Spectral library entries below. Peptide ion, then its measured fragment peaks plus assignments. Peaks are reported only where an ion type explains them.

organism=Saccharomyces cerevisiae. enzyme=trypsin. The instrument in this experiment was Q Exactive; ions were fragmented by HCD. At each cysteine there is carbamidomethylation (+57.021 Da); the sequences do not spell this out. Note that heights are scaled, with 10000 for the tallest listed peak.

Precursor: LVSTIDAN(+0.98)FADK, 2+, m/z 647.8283
185.165[10000] "a2"
480.243[3704] "y4"
213.158[3616] "b2"
1082.499[3022] "y10"
781.336[2482] "y7"
120.081[2257] "imm F"
129.102[2178] "y1-18"
666.310[2103] "y6"
147.113[2028] "y1"
595.277[1859] "y5"
130.086[1305] "y1-17"
262.138[1262] "y2"
894.413[1245] "y8"
333.175[1227] "y3"
215.138[1019] "int(TI)"
187.143[898] "int(TI-28)"
201.123[749] "int(ID-28)"
189.086[650] "int(ST)"
383.226[578] "b4-18"
161.092[521] "int(ST-28)"
187.106[294] "int(VS)"
229.116[292] "int(ID)"
995.460[286] "y9"
282.181[279] "b3-18"
449.162[250] "int(DAN(+0.98)F)"
Match probability: 99%

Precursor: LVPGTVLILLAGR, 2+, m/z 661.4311
642.431[10000] "y6"
755.500[6309] "y7"
1109.693[4270] "y11"
185.165[3481] "a2"
529.344[3057] "y5"
256.128[2462] "int(PGT)"
546.344[2290] "y11-18^2"
416.260[2167] "y4"
232.139[1863] "y2"
Match probability: 99%

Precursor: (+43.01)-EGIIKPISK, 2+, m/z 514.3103
86.097[10000] "imm L/I"
444.281[2795] "y4"
129.102[2720] "y1-18"
234.144[1620] "y2"
230.076[1549] "b2"
685.459[1548] "y6"
147.112[1542] "y1"
84.081[1511] "imm K-17"
173.055[1476] "b1"
102.055[1266] "imm E"
145.060[1116] "a1"
130.086[983] "y1-17"
572.375[938] "y5"
428.285[836] "y8^2"
343.161[779] "b3"
315.165[746] "a3"
84.045[743] "imm E-18"
143.117[710] "int(GI-28)"
855.563[544] "y8"
216.134[514] "y2-18"
426.272[433] "y4-18"
242.185[411] "int(IK)"
171.112[392] "int(GI)"
211.144[331] "int(PI)"
183.149[295] "int(PI-28)"
298.175[293] "int(PIS)"
339.238[272] "int(IKP)"
Match probability: 90%